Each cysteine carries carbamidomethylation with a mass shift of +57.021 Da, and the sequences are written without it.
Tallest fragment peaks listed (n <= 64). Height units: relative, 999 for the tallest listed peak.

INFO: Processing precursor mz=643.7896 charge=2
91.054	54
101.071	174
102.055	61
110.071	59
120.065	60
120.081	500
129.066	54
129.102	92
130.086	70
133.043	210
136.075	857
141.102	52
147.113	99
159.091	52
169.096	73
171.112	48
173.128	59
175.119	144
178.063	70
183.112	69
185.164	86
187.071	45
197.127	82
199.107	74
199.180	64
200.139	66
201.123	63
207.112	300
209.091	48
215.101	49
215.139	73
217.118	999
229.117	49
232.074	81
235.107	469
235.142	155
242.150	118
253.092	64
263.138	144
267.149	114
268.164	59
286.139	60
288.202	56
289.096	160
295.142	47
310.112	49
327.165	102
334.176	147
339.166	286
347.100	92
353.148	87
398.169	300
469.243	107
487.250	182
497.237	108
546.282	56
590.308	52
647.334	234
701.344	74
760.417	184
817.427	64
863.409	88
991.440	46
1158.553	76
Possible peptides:
1. YAYVVDACQPT	0.99
Mods: only the fixed ones | Chemical formula: C57H83N13O19S | Mass error: -0.2 ppm | Share of listed intensity explained: 47% | Backbone bonds with an ion: 5 of 10 | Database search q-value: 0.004 | Species: Homo sapiens | Specificity: one end was not made by the enzyme
Matched peaks:
91.054	54 ?
101.071	174 imm(Q)
102.055	61 y1-18
110.071	59 ?
120.065	60 y1
120.081	500 ?
129.066	54 ?
129.102	92 ?
130.086	70 ?
133.043	210 imm(C(cam))
136.075	857 imm(Y)
141.102	52 ?
147.113	99 ?
159.091	52 ?
169.096	73 ?
171.112	48 ?
173.128	59 ?
175.119	144 ?
178.063	70 ?
183.112	69 ?
185.164	86 ?
187.071	45 ?
197.127	82 ?
199.107	74 y2-18
199.180	64 ?
200.139	66 ?
201.123	63 ?
207.112	300 a2
209.091	48 ?
215.101	49 ?
215.139	73 ?
217.118	999 y2
229.117	49 ?
232.074	81 ?
235.107	469 b2
235.142	155 ?
242.150	118 ?
253.092	64 ?
263.138	144 ?
267.149	114 ?
268.164	59 ?
286.139	60 int VDA
288.202	56 ?
289.096	160 ?
295.142	47 ?
310.112	49 ?
327.165	102 y3-18
334.176	147 int AYV
339.166	286 ?
347.100	92 int DAC
353.148	87 ?
398.169	300 b3
469.243	107 a4
487.250	182 ?
497.237	108 b4
546.282	56 ?
590.308	52 ?
647.334	234 ?
701.344	74 ?
760.417	184 ?
817.427	64 ?
863.409	88 ?
991.440	46 ?
1158.553	76 ?

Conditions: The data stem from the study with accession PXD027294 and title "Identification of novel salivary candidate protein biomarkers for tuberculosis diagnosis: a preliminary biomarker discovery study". Sample: Homo sapiens. Sample details: material: saliva. Enzyme: trypsin. Instrument and fragmentation method: Q Exactive, HCD.